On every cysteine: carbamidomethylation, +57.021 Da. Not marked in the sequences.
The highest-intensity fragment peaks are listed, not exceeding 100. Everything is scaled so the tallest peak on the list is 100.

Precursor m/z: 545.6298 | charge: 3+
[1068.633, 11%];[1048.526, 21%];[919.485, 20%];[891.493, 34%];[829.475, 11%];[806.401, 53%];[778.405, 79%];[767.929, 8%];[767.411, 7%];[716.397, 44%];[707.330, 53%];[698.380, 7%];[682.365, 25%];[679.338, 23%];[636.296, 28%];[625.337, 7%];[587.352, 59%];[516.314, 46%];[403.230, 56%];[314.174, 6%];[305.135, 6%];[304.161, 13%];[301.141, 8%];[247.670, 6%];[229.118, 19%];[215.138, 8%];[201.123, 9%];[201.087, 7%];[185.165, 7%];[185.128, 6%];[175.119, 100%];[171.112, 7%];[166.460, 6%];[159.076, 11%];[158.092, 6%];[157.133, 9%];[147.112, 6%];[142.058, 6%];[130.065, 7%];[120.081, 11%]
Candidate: TGLNVEAVLEAIVER plus a sodium ion in place of a proton (+21.982 Da), site not determined, high, 90%
Precursor neutral mass: 1633.868 Da
Matched peaks: 157.133 int(AI-CO); 158.092 y(1)-NH3; 159.076 b(2); 171.112 int(GL); 175.119 y(1); 185.128 int(AI); 201.087 int(EA); 201.123 int(VE-CO); 229.118 int(VE); 304.161 y(2); 403.230 y(3); 516.314 y(4); 587.352 y(5); 625.337 y(11)^2+; 636.296 b(6); 679.338 a(7); 682.365 y(12)^2+; 698.380 y(6)-H2O; 707.330 b(7); 716.397 y(6); 767.411 y(14)^2+; 778.405 a(8); 806.401 b(8); 829.475 y(7); 891.493 a(9); 919.485 b(9); 1048.526 b(10)

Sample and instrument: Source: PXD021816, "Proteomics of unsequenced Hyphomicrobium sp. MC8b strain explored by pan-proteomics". The origin of the sample is Hyphomicrobium sp. MC8b. Recorded for this sample: strain: MC8b; material: cells; medium: mineral minimal medium; time: exponential phase; genome: PRJEB40967. The peptides come from proteins digested with trypsin. Data acquired on Q Exactive HF.